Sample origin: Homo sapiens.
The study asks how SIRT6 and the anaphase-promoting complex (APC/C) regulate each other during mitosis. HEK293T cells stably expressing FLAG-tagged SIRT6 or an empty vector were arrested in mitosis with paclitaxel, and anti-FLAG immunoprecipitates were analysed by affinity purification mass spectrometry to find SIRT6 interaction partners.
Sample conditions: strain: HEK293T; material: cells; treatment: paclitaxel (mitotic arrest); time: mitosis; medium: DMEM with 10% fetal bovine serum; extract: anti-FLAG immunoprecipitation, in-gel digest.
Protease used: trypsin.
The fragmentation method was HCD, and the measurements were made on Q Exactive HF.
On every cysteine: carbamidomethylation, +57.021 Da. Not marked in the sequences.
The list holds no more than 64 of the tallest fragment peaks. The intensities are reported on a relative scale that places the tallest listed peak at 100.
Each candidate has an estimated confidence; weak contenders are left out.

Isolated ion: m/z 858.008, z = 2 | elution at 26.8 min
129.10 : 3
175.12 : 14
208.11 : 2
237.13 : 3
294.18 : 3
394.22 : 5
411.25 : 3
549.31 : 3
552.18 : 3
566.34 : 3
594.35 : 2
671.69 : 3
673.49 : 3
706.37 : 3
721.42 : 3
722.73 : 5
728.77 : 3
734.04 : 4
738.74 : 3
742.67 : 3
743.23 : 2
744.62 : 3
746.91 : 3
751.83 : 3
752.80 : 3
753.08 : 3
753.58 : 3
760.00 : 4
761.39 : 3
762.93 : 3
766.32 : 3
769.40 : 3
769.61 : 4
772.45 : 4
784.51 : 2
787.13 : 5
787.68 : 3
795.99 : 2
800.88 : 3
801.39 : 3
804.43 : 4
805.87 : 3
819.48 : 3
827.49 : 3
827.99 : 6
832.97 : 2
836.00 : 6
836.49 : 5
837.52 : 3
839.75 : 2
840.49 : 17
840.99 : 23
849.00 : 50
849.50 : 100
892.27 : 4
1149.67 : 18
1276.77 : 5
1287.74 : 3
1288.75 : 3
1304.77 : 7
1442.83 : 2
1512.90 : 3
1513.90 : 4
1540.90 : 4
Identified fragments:
175.12	y1
411.25	y3
1149.67	y10
566.34	b5
1304.77	b12
721.42	b13++
1540.90	b14
394.22	y3-NH3
1288.75	y11-NH3
208.11	b2-H2O
549.31	b5-NH3
594.35	b11-H2O++
1287.74	b12-NH3
1276.77	a12
1512.90	a14
849.00	precursor-H2O++
849.50	precursor-NH3++
237.13	int VH
1513.90	a14 isotope
Assignment: QPLARPNTLTLVHVR
Est. probability: 0.90
PTMs: none | Formula: C76H131N25O20 | Theoretical neutral mass: 1714.0002 Da | Matched intensity: 57% | Bond coverage: 4 of 14 | Taxon: Homo sapiens | Order not shown by the fragments: Q1-R5, P6-V12